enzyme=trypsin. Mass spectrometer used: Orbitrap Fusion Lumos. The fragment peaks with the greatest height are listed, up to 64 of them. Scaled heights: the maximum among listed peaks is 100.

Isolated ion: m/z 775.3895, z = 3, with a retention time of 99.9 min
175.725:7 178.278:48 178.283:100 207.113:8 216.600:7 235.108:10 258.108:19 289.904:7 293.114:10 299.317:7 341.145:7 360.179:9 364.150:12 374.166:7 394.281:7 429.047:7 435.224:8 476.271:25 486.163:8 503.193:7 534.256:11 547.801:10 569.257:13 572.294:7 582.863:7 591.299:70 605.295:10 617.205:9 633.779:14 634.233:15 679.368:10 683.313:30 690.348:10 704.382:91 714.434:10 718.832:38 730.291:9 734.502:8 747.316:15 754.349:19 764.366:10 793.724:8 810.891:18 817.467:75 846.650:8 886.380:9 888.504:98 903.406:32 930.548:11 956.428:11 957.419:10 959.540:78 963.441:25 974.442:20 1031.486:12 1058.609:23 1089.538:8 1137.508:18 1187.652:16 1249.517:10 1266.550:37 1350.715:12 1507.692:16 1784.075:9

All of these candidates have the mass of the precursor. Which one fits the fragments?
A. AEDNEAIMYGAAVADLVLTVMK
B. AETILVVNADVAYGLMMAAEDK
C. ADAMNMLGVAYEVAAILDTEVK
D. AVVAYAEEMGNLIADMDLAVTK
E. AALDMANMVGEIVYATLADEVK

C, sequence ADAMNMLGVAYEVAAILDTEVK.

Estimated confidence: 0.99
Annotation:
888.504  y8
704.382  y6
959.540  y9
817.467  y7
591.299  y5
1266.550  b12
903.406  b9
476.271  y4
1058.609  y10
974.442  b10
258.108  b3
1137.508  b11
1187.652  y11
1507.692  b15
634.233  b6
747.316  b7
364.150  internal AYE
1350.715  y12
956.428  b10-H2O
957.419  b10-NH3
235.108  internal AY
293.114  internal YE
1249.517  b12-NH3
617.205  b6-NH3
730.291  b7-NH3
886.380  b9-NH3
207.113  internal AY-CO
486.163  b5-NH3
503.193  b5